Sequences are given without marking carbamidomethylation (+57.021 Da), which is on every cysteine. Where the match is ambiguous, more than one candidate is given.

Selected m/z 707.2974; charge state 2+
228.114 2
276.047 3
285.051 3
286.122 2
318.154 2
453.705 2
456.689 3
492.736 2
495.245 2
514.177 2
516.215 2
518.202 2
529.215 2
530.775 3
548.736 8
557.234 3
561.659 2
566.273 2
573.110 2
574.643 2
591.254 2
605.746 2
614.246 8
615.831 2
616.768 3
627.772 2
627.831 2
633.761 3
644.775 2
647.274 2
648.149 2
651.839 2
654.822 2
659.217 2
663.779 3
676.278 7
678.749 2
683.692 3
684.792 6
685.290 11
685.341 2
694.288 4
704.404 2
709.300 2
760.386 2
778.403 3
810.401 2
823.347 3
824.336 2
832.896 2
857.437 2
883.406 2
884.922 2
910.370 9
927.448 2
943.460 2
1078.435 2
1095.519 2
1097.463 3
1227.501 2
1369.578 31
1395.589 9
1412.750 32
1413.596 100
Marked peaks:
318.154 b3
548.736 y8^2+
557.234 y4
591.254 b5
605.746 y9-NH3^2+
614.246 y9^2+
663.779 y10^2+
676.278 y5-H2O
694.288 y5
823.347 y6
910.370 y7
1078.435 y8-H2O
1227.501 y9
Matches:
1. SVMWSEHCSYK - 99%
Mods: only the fixed ones | Monoisotopic mass: 1412.5853 Da | Cleavages seen: 7 of 10 | Organism: Caulobacter vibrioides

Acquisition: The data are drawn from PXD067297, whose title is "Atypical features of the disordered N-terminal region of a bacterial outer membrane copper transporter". Source species: Caulobacter vibrioides NA1000. Caulobacter vibrioides strains with mutated or truncated PcoB (outer membrane copper transporter) and PcoA were compared by proteomics of periplasmic/outer membrane fractions. The study asks how the PcoB N-terminal domain affects PcoA and PcoB abundance and stability. Experimental condition: strain: NA1000; medium: PYE. The proteins underwent trypsin digestion. Instrument of acquisition: timsTOF Pro.